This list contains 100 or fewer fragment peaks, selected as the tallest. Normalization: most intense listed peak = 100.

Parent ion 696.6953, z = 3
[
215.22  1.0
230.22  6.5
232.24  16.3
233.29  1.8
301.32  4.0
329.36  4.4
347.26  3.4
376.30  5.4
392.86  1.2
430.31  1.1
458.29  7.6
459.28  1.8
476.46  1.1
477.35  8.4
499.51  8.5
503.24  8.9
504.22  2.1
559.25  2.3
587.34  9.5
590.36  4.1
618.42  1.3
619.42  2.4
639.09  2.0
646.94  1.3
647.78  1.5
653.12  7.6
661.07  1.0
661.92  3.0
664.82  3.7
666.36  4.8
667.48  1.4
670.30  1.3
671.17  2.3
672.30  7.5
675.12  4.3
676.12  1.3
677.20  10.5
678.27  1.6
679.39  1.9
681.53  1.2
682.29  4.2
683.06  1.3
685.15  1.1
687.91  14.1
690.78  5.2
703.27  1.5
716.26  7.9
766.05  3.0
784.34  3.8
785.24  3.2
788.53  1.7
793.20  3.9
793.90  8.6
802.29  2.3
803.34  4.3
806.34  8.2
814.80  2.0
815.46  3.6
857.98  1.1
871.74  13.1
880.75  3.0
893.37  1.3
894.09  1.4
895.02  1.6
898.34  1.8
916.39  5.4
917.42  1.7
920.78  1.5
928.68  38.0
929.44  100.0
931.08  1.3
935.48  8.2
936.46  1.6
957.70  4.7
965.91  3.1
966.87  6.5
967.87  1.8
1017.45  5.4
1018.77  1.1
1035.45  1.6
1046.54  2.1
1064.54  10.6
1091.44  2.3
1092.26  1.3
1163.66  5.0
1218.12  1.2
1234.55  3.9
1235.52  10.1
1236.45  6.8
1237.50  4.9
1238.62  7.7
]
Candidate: (tmt)-ASDTVVC(cam)EGRPQVLN(deam)GR [99%]
Formula: C83[13C]4H147N26[15N]O30S
Calculated mass: 2087.0632 Da
Matched intensity: 38%
Protein's organism: Mus musculus
Measured neutral mass: 2087.064 Da
Residues the ladder does not order: S2-D3, T4-E8, G9-R10, P11-Q12, V13-L14
Peak assignments: 232.24: y2, 301.32: b1, 347.26: y3, 499.51: y9++, 503.24: b3, 504.22: b3 13C, 559.25: y5, 653.12: b10++, 793.90: y14++, 806.34: b13-H2O++ or b13-NH3++, 871.74: b14++, 929.44: b15++, 957.70: b16++, 1091.44: b8, 1092.26: b8 13C

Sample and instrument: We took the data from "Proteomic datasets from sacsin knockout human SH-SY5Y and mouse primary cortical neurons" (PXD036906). Organism: Mus musculus. Proteolysis: trypsin. Fragmentation by CID. Expect fragment mass errors of up to 0.5 m/z.